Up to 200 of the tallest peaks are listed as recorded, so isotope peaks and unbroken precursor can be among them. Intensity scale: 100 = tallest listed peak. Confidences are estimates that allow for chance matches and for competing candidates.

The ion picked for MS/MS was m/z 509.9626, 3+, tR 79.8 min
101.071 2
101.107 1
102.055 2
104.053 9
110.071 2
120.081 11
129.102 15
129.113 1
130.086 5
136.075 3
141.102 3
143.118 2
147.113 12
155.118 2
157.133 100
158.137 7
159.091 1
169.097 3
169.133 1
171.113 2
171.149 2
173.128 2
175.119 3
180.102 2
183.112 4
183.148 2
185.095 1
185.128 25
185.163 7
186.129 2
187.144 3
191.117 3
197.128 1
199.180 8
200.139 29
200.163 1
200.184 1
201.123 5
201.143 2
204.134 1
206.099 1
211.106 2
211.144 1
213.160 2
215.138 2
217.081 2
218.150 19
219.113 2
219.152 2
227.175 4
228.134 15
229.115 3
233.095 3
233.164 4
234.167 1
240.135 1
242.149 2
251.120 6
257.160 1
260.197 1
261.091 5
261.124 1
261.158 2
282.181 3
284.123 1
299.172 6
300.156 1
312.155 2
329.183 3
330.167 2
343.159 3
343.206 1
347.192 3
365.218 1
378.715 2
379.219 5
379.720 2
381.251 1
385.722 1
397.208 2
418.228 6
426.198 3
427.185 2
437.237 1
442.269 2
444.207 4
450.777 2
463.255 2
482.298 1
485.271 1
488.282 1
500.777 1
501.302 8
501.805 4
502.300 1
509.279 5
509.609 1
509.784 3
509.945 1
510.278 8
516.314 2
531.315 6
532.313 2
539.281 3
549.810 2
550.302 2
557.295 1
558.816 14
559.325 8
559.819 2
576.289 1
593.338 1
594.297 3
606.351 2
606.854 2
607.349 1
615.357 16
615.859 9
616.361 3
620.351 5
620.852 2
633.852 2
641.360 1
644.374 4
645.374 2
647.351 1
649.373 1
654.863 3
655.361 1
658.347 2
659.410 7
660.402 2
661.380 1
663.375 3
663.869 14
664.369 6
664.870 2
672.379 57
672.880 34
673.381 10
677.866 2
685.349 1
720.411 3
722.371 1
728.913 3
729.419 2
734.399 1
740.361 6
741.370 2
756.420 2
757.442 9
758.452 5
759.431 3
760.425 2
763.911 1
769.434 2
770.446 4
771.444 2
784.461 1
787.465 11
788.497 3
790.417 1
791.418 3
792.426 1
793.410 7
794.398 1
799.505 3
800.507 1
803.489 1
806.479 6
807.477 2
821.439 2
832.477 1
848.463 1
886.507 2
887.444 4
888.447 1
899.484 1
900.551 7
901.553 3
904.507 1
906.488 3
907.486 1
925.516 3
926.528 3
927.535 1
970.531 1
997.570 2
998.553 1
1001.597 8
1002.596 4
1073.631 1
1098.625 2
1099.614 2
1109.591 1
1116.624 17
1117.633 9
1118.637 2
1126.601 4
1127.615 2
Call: AINLDTIQKLAEAK [99%]
Elemental formula: C67H118N18O22
Calculated mass: 1526.8668 Da
Precursor mass error: -0.5 ppm
Share of listed intensity explained: 62%
Bond coverage: 12 of 13
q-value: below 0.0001
Precursor neutral mass: 1526.866 Da
Residues the ladder does not order: A1-I2
Assigned peaks:
m/z 101.071: imm Q
m/z 101.107: imm K
m/z 102.055: imm E
m/z 129.102: y1-H2O
m/z 130.086: y1-NH3
m/z 147.113: y1
m/z 157.133: a2
m/z 158.137: a2 isotope
m/z 185.128: b2
m/z 187.144: int. TI-CO
m/z 197.128: int. TI-H2O
m/z 200.139: y2-H2O
m/z 201.123: y2-NH3
m/z 215.138: int. TI
m/z 217.081: int. DT
m/z 218.150: y2
m/z 219.152: y2 isotope
m/z 228.134: int. IN
m/z 242.149: int. IQ
m/z 257.160: int. QK
m/z 299.172: b3
m/z 329.183: y3-H2O
m/z 330.167: y3-NH3
m/z 343.159: int. NLD
m/z 347.192: y3
m/z 385.722: y7-NH3++
m/z 418.228: y4
m/z 442.269: y8-NH3++
m/z 444.207: int. NLDT
m/z 450.777: y8++
m/z 501.302: y9++
m/z 501.805: y9++ isotope
m/z 531.315: y5
m/z 532.313: y5 isotope
m/z 549.810: y10-H2O++
m/z 550.302: y10-NH3++
m/z 558.816: y10++
m/z 606.351: y11-H2O++
m/z 606.854: y11-H2O++ isotope
m/z 615.357: y11++
m/z 615.859: y11++ isotope
m/z 616.361: y11++ 2nd isotope
m/z 647.351: b12-NH3++
m/z 659.410: y6
m/z 663.375: y12-H2O++
m/z 663.869: y12-NH3++
m/z 664.369: y12-NH3++ isotope
m/z 664.870: y12-NH3++ 2nd isotope
m/z 672.379: y12++
m/z 672.880: y12++ isotope
m/z 673.381: y12++ 2nd isotope
m/z 720.411: y13-NH3++
m/z 770.446: y7-NH3
m/z 771.444: y7-NH3 isotope
m/z 787.465: y7
m/z 900.551: y8
m/z 901.553: y8 isotope
m/z 997.570: b9
m/z 1001.597: y9
m/z 1002.596: y9 isotope
m/z 1116.624: y10
m/z 1117.633: y10 isotope
m/z 1118.637: y10 2nd isotope

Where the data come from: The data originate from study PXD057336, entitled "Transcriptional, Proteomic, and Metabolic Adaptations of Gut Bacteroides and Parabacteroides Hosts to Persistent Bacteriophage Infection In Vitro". Proteolytic enzyme: trypsin. The measurements used Orbitrap Exploris 480 as the mass spectrometer and HCD for fragmentation.